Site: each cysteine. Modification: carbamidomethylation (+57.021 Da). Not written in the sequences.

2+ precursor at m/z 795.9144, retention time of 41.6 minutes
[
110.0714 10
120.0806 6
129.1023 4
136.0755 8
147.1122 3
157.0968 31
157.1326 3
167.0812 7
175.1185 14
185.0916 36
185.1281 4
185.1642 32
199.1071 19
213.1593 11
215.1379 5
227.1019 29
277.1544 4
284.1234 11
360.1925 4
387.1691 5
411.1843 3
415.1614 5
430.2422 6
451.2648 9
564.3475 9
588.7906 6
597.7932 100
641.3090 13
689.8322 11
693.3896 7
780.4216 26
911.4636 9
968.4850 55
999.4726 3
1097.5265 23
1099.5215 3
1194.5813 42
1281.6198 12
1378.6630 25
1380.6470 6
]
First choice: LVPSPEGMSEIYLR (prob. 99%)
Precursor mass error: +1.2 ppm; Bond coverage: 11 of 13; Precursor neutral mass: 1589.814 Da; Residues the ladder does not order: L1-V2, Y12-L13
Fragment ions:
[
110.0714 10 (none)
120.0806 6 (none)
129.1023 4 (none)
136.0755 8 (Imm-Y)
147.1122 3 (none)
157.0968 31 (int. PS-CO)
157.1326 3 (none)
167.0812 7 (int. PS-H2O)
175.1185 14 (y1+)
185.0916 36 (int. PS)
185.1281 4 (none)
185.1642 32 (a2+)
199.1071 19 (int. PE-CO)
213.1593 11 (b2+)
215.1379 5 (none)
227.1019 29 (int. PE)
277.1544 4 (int. IY)
284.1234 11 (int. PEG)
360.1925 4 (none)
387.1691 5 (none)
411.1843 3 (int. PSPE)
415.1614 5 (int. PEGM)
430.2422 6 (none)
451.2648 9 (y3+)
564.3475 9 (y4+)
588.7906 6 (y10-H2O++)
597.7932 100 (y10++)
641.3090 13 (y11++)
689.8322 11 (y12++)
693.3896 7 (y5+)
780.4216 26 (y6+)
911.4636 9 (y7+)
968.4850 55 (y8+)
999.4726 3 (none)
1097.5265 23 (y9+)
1099.5215 3 (none)
1194.5813 42 (y10+)
1281.6198 12 (y11+)
1378.6630 25 (y12+)
1380.6470 6 (none)
]

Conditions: Species of origin: Homo sapiens. Conditions of this sample: run type: fraction series; strain: HCCLM3; material: cells; health: hepatocellular carcinoma; method: Q Exactive, data-dependent LC-MS/MS. Frag. method: HCD.